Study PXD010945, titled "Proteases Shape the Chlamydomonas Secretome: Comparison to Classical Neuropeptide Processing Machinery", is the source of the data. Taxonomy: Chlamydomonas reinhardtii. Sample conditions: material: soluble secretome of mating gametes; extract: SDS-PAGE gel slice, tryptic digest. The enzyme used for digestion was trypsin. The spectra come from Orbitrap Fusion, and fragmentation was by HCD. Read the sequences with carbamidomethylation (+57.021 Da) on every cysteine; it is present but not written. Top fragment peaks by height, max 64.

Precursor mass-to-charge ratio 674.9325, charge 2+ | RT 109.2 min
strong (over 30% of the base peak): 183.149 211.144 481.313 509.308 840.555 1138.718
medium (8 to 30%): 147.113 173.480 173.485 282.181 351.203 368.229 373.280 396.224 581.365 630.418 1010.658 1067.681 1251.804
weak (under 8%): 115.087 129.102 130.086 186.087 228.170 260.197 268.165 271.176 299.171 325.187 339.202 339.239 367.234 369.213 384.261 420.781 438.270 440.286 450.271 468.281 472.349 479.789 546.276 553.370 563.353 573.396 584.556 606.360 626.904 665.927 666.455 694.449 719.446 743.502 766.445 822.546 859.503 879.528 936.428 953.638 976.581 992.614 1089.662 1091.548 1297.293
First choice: PLAGGLPIGTVLLK
Match probability: 0.99
Bond coverage: 13 of 13; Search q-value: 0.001; Taxon: Chlamydomonas reinhardtii; Observed mass: 1347.850 Da; Residues whose order the peaks leave open: none
Peak identities: 840.555 [y_8] | 183.149 [a_2] | 1138.718 [y_12] | 211.144 [b_2] | 509.308 [b_6] | 481.313 [a_6] | 1067.681 [y_11] | 282.181 [b_3] | 396.224 [b_5] | 630.418 [y_6] | 1251.804 [y_13] | 147.113 [y_1] | 581.365 [int PIGTVL] | 373.280 [y_3] | 1010.658 [y_10] | 368.229 [a_5] | 260.197 [y_2] | 299.171 [int LAGG] | 420.781 [y_8^2] | 472.349 [y_4] | 129.102 [y_1-H2O] | 339.202 [b_4] | 976.581 [b_11] | 953.638 [y_9] | 369.213 [int PIGT] | 268.165 [int GLP] | 325.187 [int GGLP] | 468.281 [int PIGTV] | 719.446 [b_8] | 573.396 [y_5] | 743.502 [y_7] | 130.086 [y_1-NH3] | 822.546 [y_8-H2O] | 606.360 [b_7] | 1089.662 [b_12] | 665.927 [prec-H2O^2] | 186.087 [int AGG] | 859.503 [b_10-H2O]